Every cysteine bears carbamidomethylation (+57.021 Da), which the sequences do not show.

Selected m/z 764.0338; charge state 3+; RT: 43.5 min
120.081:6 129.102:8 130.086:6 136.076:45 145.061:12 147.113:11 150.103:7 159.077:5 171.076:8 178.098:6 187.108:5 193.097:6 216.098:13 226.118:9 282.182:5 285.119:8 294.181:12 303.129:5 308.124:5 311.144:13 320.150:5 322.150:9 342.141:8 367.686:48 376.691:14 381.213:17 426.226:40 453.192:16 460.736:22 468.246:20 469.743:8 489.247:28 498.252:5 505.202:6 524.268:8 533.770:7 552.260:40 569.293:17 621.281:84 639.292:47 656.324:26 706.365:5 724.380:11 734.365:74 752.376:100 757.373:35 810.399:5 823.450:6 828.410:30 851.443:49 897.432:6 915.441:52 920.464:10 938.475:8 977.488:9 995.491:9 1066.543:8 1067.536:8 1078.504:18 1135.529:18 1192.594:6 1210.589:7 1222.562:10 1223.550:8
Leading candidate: (+42.01)-HGSMVSLVSGASGYSATSTSSFK
Estimated probability: 90%
Formula: C97H152N26O36S; Precursor mass error: +9.3 ppm; Bonds covered: 12 of 22; Protein match: Ceramide transfer protein (CERT1, Q9Y5P4); Protein positions: 130-152; Precursor neutral mass: 2289.080 Da
Fragment ions:
120.081 → immonium F
129.102 → y1-18
130.086 → y1-17
136.076 → immonium Y
147.113 → y1
216.098 → int. SGA
294.181 → y2
303.129 → int. SGAS
308.124 → int. SGY
320.150 → y6-17^2+
381.213 → y3
468.246 → y4
569.293 → y5
656.324 → y6
757.373 → y7
810.399 → y8-18
828.410 → y8
897.432 → y9-18
915.441 → y9
1078.504 → y10
1135.529 → y11
1222.562 → y12

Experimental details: This sample is of Homo sapiens origin. Proteolysis was carried out with trypsin. Spectra were acquired by HCD fragmentation.